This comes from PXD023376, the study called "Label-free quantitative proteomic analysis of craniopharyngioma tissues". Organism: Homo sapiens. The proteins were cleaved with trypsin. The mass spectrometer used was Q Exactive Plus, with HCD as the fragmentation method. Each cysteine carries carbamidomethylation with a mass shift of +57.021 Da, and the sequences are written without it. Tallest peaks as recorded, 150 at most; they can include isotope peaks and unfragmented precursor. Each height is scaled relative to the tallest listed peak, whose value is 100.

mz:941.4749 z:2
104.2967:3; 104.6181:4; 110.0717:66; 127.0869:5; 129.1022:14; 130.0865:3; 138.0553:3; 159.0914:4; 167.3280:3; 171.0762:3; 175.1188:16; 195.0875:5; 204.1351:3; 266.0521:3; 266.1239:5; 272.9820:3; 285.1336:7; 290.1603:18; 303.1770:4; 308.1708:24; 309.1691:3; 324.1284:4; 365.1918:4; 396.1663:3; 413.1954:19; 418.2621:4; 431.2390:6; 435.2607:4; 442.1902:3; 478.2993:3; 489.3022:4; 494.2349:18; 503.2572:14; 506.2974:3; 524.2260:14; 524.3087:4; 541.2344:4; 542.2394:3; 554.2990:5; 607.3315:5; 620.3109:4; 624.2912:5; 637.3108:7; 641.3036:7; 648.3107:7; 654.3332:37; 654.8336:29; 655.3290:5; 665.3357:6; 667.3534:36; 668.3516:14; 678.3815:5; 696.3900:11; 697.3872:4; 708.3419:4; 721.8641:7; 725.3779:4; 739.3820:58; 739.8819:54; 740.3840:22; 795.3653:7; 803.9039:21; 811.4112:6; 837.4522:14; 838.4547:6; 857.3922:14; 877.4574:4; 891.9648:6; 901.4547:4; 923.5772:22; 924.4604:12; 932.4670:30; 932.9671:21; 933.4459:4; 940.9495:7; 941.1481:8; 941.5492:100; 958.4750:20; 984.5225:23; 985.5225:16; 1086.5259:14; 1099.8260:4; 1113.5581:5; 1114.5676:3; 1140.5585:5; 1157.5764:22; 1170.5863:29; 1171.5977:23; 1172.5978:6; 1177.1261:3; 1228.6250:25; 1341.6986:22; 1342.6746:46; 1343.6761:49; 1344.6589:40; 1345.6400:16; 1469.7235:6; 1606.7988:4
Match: QFHQLAAQGPQECLVR, firm
Calculated mass: 1880.9316 Da
Mass error: +2.0 ppm
Share of listed intensity explained: 29%
Backbone bonds with an ion: 10 of 15
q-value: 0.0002
Protein: Dysferlin (DYSF, O75923)
Species: Homo sapiens
Observed mass: 1880.935 Da
Fragment annotation: imm H (110.0717); y1 (175.1188); b3-NH3 (396.1663); b3 (413.1954); b4-NH3 (524.2260); b5-NH3 (637.3108); b5 (654.3332); b6-NH3 (708.3419); b6 (725.3779); y14++ (803.9039); y15++ (877.4574); y7 (901.4547); b8 (924.4604); prec-H2O++ (932.4670); prec-H2O++ M+1 (932.9671); y8 (958.4750); y9 (1086.5259); y10-NH3 (1140.5585); y10 (1157.5764); y11 (1228.6250); y12 (1341.6986); y13 (1469.7235); y14 (1606.7988)